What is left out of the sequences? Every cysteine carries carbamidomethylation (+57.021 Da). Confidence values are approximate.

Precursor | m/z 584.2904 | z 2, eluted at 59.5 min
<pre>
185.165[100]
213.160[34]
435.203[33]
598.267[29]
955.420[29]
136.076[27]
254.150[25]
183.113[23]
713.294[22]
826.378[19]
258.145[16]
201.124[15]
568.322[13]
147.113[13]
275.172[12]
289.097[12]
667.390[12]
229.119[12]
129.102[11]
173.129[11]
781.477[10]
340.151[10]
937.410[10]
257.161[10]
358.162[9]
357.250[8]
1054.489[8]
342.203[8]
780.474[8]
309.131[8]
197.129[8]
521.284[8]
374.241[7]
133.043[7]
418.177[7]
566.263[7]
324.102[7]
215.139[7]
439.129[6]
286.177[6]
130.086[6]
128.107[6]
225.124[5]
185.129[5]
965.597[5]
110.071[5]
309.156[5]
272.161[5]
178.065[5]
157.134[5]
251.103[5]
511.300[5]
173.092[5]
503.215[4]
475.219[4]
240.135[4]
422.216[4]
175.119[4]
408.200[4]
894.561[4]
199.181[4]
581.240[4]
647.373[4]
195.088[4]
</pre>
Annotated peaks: 147.113: y1, 275.172: y2, 435.203: y3, 598.267: y4, 713.294: y5, 826.378: y6, 955.420: y7, 1054.489: y8, 213.160: b2, 342.203: b3, 129.102: y1-H2O, 130.086: y1-NH3, 257.161: y2-H2O, 258.145: y2-NH3, 418.177: y3-NH3, 581.240: y4-NH3, 937.410: y7-H2O, 185.165: a2, 229.119: VE internal, 289.097: CQ internal, 324.102: YC internal, 340.151: ELD-H2O internal, 358.162: ELD internal, 439.129: DYC internal, 133.043: immonium C(cam), 136.076: immonium Y
Leading candidate: IVELDYCQK [99%]
PTMs: only the fixed ones
Elemental formula: C51H82N12O17S
Error: +1.8 ppm
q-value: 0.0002
Species: Fusobacterium nucleatum
Stretches of unproven order: none
Likely also present: VTALLVGHNIK, charge 2, m/z 582.86; its peaks: 201.124: b2, 272.161: b3, 374.241: y3, 511.300: y4, 568.322: y5, 667.390: y6, 780.474: y7

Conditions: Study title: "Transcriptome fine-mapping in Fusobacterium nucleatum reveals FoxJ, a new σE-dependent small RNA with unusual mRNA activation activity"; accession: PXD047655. The origin of the sample is Fusobacterium nucleatum subsp. nucleatum ATCC 23726. Gel band excision with in-gel trypsin digestion, or reduction/alkylation, acetone precipitation, Lys-C/trypsin digestion of total protein; nanoLC-MS/MS on Orbitrap Fusion ETD with EASY-nLC 1000; MaxQuant label-free quantification. Sample details: strain: ATCC 23726; material: cells; genome: NZ_CP028109.1. The peptides come from proteins digested with trypsin. Mass spectrometer: Orbitrap Fusion. Fragmentation method: HCD.